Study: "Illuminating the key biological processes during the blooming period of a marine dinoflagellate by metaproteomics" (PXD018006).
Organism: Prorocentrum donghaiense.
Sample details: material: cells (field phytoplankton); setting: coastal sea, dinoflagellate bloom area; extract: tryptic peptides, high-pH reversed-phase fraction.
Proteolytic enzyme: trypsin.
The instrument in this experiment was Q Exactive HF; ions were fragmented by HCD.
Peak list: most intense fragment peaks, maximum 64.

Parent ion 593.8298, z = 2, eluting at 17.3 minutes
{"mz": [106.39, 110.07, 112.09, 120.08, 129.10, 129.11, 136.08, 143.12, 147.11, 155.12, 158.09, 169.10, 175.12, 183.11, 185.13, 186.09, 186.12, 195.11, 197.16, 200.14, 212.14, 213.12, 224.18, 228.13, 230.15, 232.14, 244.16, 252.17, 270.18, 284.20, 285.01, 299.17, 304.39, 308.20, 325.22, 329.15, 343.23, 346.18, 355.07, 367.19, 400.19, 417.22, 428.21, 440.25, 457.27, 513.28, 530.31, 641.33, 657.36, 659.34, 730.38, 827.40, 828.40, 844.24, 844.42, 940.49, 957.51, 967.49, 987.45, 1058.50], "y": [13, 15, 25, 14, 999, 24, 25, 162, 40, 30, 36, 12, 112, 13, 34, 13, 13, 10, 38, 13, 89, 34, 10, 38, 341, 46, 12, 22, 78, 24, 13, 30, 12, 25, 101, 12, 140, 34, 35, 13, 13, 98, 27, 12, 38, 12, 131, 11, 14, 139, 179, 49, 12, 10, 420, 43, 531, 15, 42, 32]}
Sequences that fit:
#1 TKLNAELANGR 55%
#2 TKLNAEIANGR 40%
The I/L forms fit the peaks equally well.
Fragment assignments for the leading candidate: y1 +R = 175.12 | y2 +G = 232.14 | y3 +N = 346.18 | y4 +A = 417.22 | y5 +L = 530.31 | y6 +E = 659.34 | y7 +A = 730.38 | y8 +N = 844.42 | y9 +L = 957.51 | b2 +TK = 230.15 | b3 +L = 343.23 | b4 +N = 457.27 | b6 +AE = 657.36 | y1-NH3 = 158.09 | y3-NH3 = 329.15 | y4-NH3 = 400.19 | y5-NH3 = 513.28 | y6-H2O = 641.33 | y8-NH3 = 827.40 | y9-NH3 = 940.49 | b2-H2O = 212.14 | b2-NH3 = 213.12 | b3-H2O = 325.22 | b4-NH3 = 440.25 | internal LA = 185.13 | internal NA = 186.09 | internal LN-CO = 200.14 | internal LN = 228.13 | internal LNA = 299.17 | internal LNAE = 428.21 | immonium R-NH3 = 112.09